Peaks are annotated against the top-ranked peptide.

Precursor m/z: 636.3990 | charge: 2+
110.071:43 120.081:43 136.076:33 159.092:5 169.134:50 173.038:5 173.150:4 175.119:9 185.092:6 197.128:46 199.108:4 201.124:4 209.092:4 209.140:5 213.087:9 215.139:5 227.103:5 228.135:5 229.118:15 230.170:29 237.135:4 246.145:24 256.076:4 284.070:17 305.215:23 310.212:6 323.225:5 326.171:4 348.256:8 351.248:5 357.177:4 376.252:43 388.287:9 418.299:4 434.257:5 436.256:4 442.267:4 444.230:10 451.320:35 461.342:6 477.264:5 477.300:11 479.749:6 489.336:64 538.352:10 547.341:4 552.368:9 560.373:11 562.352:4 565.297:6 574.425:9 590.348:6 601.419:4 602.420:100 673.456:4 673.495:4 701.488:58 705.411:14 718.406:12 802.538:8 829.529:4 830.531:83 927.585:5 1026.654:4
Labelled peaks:
int(PV-28): 169.134
int(PV): 197.128
int(EP-28): 199.108
int(EP-18): 209.092
int(EP): 227.103
y_2-18: 228.135
y_2-17: 229.118
y_2: 246.145
whole tag: 305.215
int(PVI): 310.212
int(VEP): 326.171
a_1: 348.256
b_1: 376.252
y_4: 442.267
a_2: 461.342
b_2: 489.336
a_3: 574.425
b_3: 602.420
a_4: 673.495
b_4: 701.488
a_5: 802.538
b_5: 830.531
b_6: 927.585
b_7: 1026.654
Leading candidate: (+304.21)-ALLVEPVIN
ID confidence: high
Other possibilities: -
PTMs: a TMTpro tag on the N-terminus; Elemental formula: C53[13C]7H103N11[15N]2O16; Theoretical neutral mass: 1270.7821 Da; Mass error: +1.0 ppm; Matched intensity: 58%; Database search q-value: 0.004; Protein's organism: Homo sapiens; Measured neutral mass: 1270.783 Da; Cleavage: one end was not made by the enzyme

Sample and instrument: Sample: Homo sapiens. The study asks how a gain-of-function mutation in the ubiquitin ligase adaptor KLHL24 causes heart failure. It compares patient-derived induced pluripotent stem cell cardiomyocytes carrying the mutation with gene-repaired isogenic controls by TMT proteomics, and patient left ventricle tissue with control tissue by label-free proteomics. The protein sample was treated with trypsin for digestion. These are HCD spectra acquired on Orbitrap Exploris 480.